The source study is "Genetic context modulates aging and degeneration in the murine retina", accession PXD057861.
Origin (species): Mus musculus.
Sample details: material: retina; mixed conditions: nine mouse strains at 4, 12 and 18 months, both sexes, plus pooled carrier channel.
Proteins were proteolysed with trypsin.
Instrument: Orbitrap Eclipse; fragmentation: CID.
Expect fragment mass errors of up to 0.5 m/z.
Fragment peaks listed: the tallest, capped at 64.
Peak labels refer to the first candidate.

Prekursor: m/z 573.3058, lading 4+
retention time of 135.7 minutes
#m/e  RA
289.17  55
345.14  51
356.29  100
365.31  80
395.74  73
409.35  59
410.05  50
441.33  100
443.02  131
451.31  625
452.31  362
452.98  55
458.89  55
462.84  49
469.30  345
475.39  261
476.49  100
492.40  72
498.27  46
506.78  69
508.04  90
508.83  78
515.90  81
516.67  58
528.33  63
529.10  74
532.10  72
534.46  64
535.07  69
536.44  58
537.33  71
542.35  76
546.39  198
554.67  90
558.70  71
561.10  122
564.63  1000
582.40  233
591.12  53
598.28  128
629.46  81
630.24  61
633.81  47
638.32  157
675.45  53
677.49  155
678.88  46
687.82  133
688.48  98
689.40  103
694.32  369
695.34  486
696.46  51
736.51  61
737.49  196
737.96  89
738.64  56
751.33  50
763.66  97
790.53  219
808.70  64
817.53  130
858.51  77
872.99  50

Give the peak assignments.
289.17,y2+ +NR
689.40,y5+ +ITW
817.53,y6+ +Q
694.32,y11++
872.99,y14++ +EDI
546.39,b3+ +(+304.21)-GLA
675.45,b4+ +E
790.53,b5+ +D
638.32,b9++
687.82,b10++ +V
737.49,b11++ +V
629.46,b9-H2O++
475.39,b2+ or y3+

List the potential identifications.
1. (+304.21)-GLAEDIENEVVQITWNR [high, 99%]

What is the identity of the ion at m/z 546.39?
What appears at m/z 546.39 is b3+, namely the first 3 residues (GLA), charge 1+.

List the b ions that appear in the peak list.
b3, b4, b5, b9, b10 and b11.

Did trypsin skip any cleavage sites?
Missed sites: 0.

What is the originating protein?
116 kDa U5 small nuclear ribonucleoprotein component (Eftud2, O08810), residues 694 to 710.